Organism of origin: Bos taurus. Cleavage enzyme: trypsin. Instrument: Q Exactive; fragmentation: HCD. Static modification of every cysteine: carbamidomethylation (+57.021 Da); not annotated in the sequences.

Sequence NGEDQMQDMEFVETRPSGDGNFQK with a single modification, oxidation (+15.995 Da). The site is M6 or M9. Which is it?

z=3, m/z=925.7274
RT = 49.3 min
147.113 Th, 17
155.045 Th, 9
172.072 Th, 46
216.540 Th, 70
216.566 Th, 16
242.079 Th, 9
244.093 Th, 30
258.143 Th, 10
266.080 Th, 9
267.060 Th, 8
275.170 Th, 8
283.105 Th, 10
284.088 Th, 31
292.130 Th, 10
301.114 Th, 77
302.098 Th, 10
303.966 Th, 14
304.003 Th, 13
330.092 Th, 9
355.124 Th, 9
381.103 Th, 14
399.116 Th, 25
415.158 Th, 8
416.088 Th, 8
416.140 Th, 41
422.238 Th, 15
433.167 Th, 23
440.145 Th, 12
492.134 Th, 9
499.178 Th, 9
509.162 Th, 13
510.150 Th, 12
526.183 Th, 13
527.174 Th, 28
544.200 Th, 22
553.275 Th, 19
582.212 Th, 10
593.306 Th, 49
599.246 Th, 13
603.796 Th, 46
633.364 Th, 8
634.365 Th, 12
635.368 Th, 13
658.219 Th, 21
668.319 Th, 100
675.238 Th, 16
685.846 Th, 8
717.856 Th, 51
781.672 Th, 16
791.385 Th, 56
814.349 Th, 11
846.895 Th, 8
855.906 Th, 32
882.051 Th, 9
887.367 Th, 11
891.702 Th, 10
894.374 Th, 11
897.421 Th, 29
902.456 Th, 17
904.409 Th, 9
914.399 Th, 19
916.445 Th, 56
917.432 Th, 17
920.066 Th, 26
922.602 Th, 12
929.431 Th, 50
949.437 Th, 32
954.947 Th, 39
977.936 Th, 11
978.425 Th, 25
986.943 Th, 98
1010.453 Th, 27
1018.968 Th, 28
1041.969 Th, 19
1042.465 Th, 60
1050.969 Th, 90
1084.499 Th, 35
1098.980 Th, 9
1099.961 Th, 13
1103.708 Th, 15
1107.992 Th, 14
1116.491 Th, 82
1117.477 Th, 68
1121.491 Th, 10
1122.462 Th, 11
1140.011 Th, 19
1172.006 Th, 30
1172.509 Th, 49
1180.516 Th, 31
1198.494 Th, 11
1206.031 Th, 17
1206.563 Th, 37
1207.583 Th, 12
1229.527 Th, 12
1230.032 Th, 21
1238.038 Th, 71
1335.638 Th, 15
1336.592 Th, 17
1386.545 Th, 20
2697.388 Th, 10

Putting the modification on M9 matches y16 2+ at 929.431, y17 2+ at 986.943 and y18 2+ at 1050.969; putting it on M6 does not. Result: site M9, NGEDQMQDM(+15.99)EFVETRPSGDGNFQK.

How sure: 99%
Annotation:
y1: 147.113
b2-NH3: 155.045
b2: 172.072
int DQ: 244.093
y2-NH3: 258.143
y2: 275.170
b3-H2O: 283.105
b3-NH3: 284.088
b3: 301.114
int GED: 302.098
b4-NH3: 399.116
b4: 416.140
y3: 422.238
b5-H2O: 526.183
b5-NH3: 527.174
b5: 544.200
y10 2+: 553.275
y5: 593.306
y11 2+: 603.796
b6-NH3: 658.219
y12 2+: 668.319
b6: 675.238
y13 2+: 717.856
y14 2+: 791.385
y15-H2O 2+: 846.895
y15 2+: 855.906
y16-CH4SO 2+: 897.421
parent-NH3 3+: 920.066
y16 2+: 929.431
y9: 949.437
y17-CH4SO 2+: 954.947
y17-H2O 2+: 977.936
y17-NH3 2+: 978.425
y17 2+: 986.943
y18-CH4SO 2+: 1018.968
y18-H2O 2+: 1041.969
y18-NH3 2+: 1042.465
y18 2+: 1050.969
y19-NH3 2+: 1107.992
y19 2+: 1116.491
y20-NH3 2+: 1172.006
y20-NH3 2+ M+1: 1172.509
y20 2+: 1180.516
y21-CH4SO 2+: 1206.031
y21-NH3 2+: 1229.527
y21-NH3 2+ M+1: 1230.032
y21 2+: 1238.038
y12: 1335.638